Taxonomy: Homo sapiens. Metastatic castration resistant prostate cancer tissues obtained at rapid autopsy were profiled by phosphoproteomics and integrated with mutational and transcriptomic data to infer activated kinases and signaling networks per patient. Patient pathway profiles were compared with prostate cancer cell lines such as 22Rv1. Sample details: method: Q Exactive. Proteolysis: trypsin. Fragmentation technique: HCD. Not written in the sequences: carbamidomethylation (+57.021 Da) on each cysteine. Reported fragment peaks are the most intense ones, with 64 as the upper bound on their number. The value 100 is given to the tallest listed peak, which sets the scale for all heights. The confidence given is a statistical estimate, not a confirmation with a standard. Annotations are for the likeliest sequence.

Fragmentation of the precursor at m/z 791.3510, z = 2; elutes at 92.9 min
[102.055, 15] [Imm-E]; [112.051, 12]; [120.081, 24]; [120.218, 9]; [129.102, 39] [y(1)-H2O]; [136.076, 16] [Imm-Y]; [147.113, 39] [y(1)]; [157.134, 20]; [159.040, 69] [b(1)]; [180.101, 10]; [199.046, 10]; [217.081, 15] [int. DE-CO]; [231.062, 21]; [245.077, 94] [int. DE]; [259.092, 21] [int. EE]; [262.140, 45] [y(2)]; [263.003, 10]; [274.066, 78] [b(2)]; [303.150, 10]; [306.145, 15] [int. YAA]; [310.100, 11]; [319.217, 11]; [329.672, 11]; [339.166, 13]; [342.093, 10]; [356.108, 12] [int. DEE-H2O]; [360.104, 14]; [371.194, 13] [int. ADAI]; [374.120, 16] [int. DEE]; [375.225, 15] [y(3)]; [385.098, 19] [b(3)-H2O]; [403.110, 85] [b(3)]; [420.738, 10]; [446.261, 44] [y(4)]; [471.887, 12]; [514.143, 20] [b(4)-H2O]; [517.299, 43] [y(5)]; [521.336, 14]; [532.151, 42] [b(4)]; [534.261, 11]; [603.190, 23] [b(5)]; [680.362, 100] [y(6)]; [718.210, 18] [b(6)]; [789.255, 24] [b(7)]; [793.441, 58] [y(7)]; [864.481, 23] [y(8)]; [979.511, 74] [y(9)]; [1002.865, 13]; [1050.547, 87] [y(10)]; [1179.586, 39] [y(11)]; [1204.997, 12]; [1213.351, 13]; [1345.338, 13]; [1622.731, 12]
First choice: (+43.01)-DDEEADAIYAALDK - almost certain
Modifications: carbamylation on the N-terminus; Matched intensity: 80%; Bonds covered: 13 of 13; Taxon: Homo sapiens; Order not shown by the fragments: none